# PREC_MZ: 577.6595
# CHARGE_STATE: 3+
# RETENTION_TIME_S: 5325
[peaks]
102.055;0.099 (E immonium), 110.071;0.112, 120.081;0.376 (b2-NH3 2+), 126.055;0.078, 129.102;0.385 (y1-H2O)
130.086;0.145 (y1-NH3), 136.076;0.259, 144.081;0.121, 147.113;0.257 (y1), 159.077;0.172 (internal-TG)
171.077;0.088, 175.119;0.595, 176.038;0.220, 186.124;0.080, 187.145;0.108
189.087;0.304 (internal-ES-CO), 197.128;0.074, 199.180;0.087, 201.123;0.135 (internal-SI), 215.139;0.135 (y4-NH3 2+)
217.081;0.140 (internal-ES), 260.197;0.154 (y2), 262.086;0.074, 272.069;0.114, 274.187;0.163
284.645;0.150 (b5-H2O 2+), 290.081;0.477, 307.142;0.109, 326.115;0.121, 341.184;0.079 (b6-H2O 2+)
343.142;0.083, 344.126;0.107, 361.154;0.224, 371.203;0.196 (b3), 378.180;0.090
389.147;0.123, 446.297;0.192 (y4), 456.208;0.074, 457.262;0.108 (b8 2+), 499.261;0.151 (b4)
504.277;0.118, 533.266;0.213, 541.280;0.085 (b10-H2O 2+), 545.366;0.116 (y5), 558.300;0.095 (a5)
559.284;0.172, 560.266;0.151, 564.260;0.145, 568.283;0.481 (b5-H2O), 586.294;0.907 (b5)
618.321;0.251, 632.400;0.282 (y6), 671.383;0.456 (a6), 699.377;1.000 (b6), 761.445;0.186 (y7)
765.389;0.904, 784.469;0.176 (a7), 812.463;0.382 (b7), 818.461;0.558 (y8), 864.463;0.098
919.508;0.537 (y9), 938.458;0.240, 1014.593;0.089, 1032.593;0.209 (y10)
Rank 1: RVDQSILTGESVSVIK [99%]
Modifications: none
Molecular formula: C74H131N21O26
Intensity explained: 59%
Backbone bonds with an ion: 12 of 15
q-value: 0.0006
Neutral mass: 1729.957 Da
Termini: one end was not made by the enzyme
Residues the ladder does not order: R1-D3, S13-V14

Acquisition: The sample was taken from Mus musculus. Experimental condition: genotype: wild type; material: skeletal muscle; extract: integral membrane fraction (carbonate-extracted); time: adult. The digestion used trypsin.